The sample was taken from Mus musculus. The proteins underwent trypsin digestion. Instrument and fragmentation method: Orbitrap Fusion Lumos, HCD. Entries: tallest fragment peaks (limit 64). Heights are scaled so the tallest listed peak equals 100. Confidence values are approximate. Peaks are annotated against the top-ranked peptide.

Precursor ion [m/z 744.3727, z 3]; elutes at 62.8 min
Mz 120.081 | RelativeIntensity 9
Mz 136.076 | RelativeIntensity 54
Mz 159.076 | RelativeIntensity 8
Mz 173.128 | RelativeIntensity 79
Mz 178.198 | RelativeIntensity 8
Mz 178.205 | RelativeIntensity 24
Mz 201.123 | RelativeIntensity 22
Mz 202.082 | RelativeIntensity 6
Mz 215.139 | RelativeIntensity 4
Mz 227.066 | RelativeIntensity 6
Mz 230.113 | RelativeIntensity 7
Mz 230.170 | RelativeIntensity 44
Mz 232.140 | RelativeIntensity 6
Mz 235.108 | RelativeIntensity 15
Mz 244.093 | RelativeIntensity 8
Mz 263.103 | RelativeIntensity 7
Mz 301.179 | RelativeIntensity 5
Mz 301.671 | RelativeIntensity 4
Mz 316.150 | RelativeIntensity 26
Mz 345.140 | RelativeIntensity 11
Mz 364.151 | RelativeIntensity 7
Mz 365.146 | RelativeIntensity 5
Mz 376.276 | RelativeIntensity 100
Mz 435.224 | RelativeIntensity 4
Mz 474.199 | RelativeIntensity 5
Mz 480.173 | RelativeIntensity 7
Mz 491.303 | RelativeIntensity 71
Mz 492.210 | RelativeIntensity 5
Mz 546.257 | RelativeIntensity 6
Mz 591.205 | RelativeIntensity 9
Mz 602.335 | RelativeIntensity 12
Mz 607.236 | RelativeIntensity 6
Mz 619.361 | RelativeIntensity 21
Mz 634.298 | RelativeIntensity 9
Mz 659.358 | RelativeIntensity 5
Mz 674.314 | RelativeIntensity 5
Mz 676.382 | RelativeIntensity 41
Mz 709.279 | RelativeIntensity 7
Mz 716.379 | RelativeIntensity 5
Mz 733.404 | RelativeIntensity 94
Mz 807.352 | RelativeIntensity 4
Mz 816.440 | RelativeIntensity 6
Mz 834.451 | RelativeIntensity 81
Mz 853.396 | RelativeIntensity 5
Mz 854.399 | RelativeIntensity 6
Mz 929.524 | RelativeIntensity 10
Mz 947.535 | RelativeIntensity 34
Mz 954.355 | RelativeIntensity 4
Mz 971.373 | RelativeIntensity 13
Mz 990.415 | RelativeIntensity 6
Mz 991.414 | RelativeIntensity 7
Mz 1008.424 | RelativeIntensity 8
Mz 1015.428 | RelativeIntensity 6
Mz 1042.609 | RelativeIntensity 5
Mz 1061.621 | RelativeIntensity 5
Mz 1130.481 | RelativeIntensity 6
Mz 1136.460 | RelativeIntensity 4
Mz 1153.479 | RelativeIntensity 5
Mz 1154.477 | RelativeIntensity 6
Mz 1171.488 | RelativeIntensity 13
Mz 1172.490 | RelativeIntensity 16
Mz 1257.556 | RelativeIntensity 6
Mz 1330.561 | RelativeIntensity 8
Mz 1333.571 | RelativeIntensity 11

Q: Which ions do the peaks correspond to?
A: {"376.276": "y(1)", "491.303": "y(2)", "619.361": "y(3)", "676.382": "y(4)", "733.404": "y(5)", "834.451": "y(6)", "947.535": "y(7)", "201.123": "b(2)", "316.150": "b(3)", "807.352": "b(7)", "1008.424": "b(9)", "1171.488": "b(10)", "602.335": "y(3)-NH3", "301.179": "y(3)-H2O++", "301.671": "y(3)-NH3++", "659.358": "y(4)-NH3", "716.379": "y(5)-NH3", "816.440": "y(6)-H2O", "929.524": "y(7)-H2O", "1042.609": "y(8)-H2O", "546.257": "b(5)-H2O", "674.314": "b(6)-H2O", "990.415": "b(9)-H2O", "1153.479": "b(10)-H2O", "173.128": "a(2)", "159.076": "int TG", "202.082": "int SN", "215.139": "int LT", "230.113": "int TQ", "235.108": "int DF-CO", "244.093": "int QD", "263.103": "int DF", "345.140": "int TQD", "364.151": "int DFT", "365.146": "int SNY", "480.173": "int DSNY", "492.210": "int DFTQ", "120.081": "imm F", "136.076": "imm Y", "230.170": "tag ion", "991.414": "b(9)-H2O isotope", "1154.477": "b(10)-H2O isotope", "1172.490": "b(10) isotope"}

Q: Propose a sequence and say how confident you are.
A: TVDFTQDSNYLLTGGQDK(+229.16) (secure, 99%)